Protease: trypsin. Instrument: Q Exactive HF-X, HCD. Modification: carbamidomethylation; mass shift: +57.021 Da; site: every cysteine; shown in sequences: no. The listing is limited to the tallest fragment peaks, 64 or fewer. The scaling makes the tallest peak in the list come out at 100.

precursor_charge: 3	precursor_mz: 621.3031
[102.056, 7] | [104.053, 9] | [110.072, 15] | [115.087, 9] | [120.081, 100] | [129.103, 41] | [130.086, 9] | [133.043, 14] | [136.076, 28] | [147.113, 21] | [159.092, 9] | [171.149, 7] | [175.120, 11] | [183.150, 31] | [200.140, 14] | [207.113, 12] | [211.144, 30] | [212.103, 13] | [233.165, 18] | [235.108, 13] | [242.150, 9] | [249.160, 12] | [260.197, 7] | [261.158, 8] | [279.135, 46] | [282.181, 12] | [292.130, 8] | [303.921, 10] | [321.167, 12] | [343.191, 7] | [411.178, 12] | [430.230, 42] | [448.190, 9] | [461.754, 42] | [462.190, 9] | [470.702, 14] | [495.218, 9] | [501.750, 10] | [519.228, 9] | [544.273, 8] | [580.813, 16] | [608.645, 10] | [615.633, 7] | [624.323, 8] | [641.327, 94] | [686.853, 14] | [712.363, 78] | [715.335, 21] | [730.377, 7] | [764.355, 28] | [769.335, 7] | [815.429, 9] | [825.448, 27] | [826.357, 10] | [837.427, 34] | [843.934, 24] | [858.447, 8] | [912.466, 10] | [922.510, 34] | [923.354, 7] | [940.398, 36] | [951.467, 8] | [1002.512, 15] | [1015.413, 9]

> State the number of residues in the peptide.
Peptide length = 17 residues.

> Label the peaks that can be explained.
ion	m/z
y(1) +K	147.11
y(4) +PAD	430.23
y(5) +N	544.27
y(6) +P	641.33
y(6)++	321.17
y(7) +A	712.36
y(8) +L	825.45
y(9) +P	922.51
y(9)++	461.75
b(6)	769.34
b(7) +G	826.36
b(8) +N	940.40
b(8)++	470.70
b(9)++ +P	519.23
y(1)-H2O	129.10
y(1)-NH3	130.09
b(8)-NH3++	462.19
a(1)	133.04
prec-NH3+++	615.63
internal PL-CO	183.15
internal PL	211.14
internal NP	212.10
internal PLA	282.18
internal PNPAD	495.22
imm E	102.06
imm F	120.08

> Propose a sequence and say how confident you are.
CKEGFFGNPLAPNPADK [firm, 99%]

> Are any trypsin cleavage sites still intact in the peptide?
1 (after K2).

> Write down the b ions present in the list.
b6, b7, b8 and b9.

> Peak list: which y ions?
y1, y4, y5, y6, y7, y8 and y9.

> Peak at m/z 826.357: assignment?
What appears at m/z 826.357 is b(7), namely the first 7 residues (CKEGFFG), charge 1+.